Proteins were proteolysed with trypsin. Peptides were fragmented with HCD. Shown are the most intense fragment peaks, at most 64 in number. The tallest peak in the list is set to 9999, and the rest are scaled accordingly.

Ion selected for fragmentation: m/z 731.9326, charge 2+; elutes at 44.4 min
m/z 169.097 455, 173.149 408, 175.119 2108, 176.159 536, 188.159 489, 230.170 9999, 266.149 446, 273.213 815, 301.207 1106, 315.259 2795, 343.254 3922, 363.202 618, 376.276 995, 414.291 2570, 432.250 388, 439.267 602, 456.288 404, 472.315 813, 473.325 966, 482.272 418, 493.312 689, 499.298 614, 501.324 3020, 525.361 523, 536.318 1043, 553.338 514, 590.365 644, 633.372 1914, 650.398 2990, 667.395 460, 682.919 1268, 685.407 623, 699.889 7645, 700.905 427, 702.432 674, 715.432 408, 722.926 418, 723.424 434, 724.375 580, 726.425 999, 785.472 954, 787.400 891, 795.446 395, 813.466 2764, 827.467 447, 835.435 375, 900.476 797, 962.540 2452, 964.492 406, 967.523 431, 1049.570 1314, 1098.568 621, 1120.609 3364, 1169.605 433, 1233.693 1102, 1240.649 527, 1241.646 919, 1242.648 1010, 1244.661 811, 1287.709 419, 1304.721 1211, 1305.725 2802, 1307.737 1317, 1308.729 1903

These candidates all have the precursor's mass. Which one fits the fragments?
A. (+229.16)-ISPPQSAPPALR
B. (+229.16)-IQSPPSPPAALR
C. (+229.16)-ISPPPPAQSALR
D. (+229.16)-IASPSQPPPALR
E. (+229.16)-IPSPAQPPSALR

(D)
Matching the b and y ions to the spectrum gives 5 for A, 3 for B, 3 for C, 11 for D and 3 for E.

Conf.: 99%
Peak labels: 169.097 (PA internal) | 175.119 (y1) | 230.170 (cleaved tag) | 266.149 (PPA internal) | 315.259 (a1) | 343.254 (b1) | 363.202 (PPPA internal) | 414.291 (b2) | 439.267 (y4-NH3) | 456.288 (y4) | 473.325 (a3) | 501.324 (b3) | 536.318 (y5-NH3) | 633.372 (y6-NH3) | 650.398 (y6) | 667.395 (b5-H2O) | 685.407 (b5) | 722.926 (precursor-H2O++) | 723.424 (precursor-NH3++) | 785.472 (a6) | 813.466 (b6) | 962.540 (y9) | 1049.570 (y10) | 1120.609 (y11)